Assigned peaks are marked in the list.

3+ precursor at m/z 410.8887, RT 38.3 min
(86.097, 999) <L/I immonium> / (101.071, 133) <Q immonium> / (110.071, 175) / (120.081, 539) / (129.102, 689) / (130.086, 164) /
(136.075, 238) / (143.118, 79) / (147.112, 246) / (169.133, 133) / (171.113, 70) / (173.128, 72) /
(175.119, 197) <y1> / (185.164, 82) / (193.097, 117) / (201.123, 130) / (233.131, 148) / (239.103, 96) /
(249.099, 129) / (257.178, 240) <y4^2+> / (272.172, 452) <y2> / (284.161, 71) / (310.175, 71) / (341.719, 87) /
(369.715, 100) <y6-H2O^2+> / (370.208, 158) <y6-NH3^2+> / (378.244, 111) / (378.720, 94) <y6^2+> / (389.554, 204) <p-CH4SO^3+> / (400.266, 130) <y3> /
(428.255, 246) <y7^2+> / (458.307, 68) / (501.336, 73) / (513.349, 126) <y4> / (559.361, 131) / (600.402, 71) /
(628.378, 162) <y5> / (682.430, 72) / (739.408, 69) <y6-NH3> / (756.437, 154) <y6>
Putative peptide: M[+15.9949]DLVQDLKPR [almost certain, 99%]
PTMs: oxidation on M1 | Chemical formula: C52H91N15O17S | Calculated mass: 1229.6438 Da | Matched intensity: 47% | Observed mass: 1229.644 Da | Order not shown by the fragments: M1-L3

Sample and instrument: Sample source (organism): Maribacter sp. MAR_2009_72. Proteolysis: trypsin. Instrument: Q Exactive HF, HCD.